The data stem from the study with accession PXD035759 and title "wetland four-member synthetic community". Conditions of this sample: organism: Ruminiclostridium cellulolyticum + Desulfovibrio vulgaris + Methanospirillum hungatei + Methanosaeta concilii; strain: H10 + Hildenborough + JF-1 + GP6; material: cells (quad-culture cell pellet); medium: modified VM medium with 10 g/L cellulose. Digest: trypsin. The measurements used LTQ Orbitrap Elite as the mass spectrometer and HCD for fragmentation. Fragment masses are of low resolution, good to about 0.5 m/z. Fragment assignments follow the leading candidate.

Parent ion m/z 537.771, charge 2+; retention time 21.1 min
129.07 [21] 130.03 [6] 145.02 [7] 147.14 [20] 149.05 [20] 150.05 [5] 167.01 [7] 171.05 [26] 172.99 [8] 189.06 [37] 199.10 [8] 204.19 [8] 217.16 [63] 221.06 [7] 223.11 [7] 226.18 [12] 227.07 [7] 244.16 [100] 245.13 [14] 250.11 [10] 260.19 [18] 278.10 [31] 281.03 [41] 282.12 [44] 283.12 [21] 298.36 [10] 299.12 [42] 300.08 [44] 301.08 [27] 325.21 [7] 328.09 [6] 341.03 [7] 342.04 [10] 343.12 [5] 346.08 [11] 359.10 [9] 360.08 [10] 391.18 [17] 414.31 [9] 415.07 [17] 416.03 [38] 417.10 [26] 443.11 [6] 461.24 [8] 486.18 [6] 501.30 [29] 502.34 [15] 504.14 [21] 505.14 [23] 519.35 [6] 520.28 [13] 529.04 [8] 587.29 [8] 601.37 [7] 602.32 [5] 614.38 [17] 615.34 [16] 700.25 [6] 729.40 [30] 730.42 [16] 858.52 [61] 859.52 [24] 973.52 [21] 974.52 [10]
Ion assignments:
mz,ion
244.16,y2
217.16,b2
858.52,y8
189.06,a2
729.40,y7
501.30,y5
859.52,y8 iso1
129.07,y1-H2O
973.52,y9
147.14,y1
614.38,y6
730.42,y7 iso1
226.18,y2-H2O
346.08,b3
974.52,y9 iso1
414.31,y4
529.04,precursor-H2O 2+
461.24,b4
199.10,b2-H2O
328.09,b3-H2O
443.11,b4-H2O
700.25,b7-H2O
Sequences that fit:
  TDEDLSGIPK | 0.99
Modified residues: none | Calculated monoisotopic mass: 1073.5241 Da | Explained intensity: 44% | Bond coverage: 8 of 9 | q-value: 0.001 | Species: Ruminiclostridium cellulolyticum | Residues whose order the peaks leave open: G7-I8